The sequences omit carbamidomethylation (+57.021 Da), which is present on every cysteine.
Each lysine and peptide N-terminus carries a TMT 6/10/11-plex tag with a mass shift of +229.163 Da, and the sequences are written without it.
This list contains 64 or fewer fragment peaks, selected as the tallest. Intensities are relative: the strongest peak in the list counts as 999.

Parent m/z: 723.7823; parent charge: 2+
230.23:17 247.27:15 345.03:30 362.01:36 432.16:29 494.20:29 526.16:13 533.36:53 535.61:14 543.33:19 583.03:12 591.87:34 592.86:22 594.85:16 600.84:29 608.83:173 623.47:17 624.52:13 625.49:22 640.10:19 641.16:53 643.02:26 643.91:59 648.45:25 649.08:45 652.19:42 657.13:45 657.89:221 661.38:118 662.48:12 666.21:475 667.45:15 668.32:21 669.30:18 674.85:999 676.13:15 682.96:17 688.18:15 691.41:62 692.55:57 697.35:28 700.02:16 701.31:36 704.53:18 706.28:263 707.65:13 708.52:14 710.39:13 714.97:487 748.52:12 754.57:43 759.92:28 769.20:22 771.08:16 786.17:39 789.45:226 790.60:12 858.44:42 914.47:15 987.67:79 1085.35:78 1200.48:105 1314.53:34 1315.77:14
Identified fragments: 362.01 y3 +DNN; 786.17 y6 +QS(+79.97)E; 432.16 b2 +SD; 533.36 b3 +T; 661.38 b4 +Q; 789.45 b5 +Q; 1085.35 b7 +S(+79.97)E; 1200.48 b8 +D; 1314.53 b9 +N; 345.03 y3-NH3; 641.16 y5-NH3; 688.18 y6-H3PO4; 769.20 y6-NH3; 858.44 b6-H3PO4; 987.67 b7-H3PO4; 657.89 y5 or b9++; 674.85 p-H3PO4++; 714.97 p-H2O++; 662.48 b4 M+1; 790.60 b5 M+1
Best candidate: SDTQQS(+79.97)EDNN 0.99
PTMs: phosphorylation on S6
Theoretical neutral mass: 1445.5511 Da
Error: -0.7 ppm
Intensity explained: 58%
Protein: Ankyrin-2 (Ank2, Q8C8R3)
Position in protein: 3888-3897
Species: Mus musculus
Specificity: one end was not made by the enzyme
Order not fixed by the main ion series: S1-D2, S6-E7

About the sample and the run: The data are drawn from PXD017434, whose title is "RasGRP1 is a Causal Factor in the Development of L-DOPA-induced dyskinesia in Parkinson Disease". The sample originates from Mus musculus. Sample details: material: striatum; treatment: L-DOPA; extract: phosphopeptide enrichment (Fe-NTA). Proteins were subjected to digestion with trypsin. The spectra come from Orbitrap Fusion, and fragmentation was by CID. Expect fragment mass errors of up to 0.5 m/z.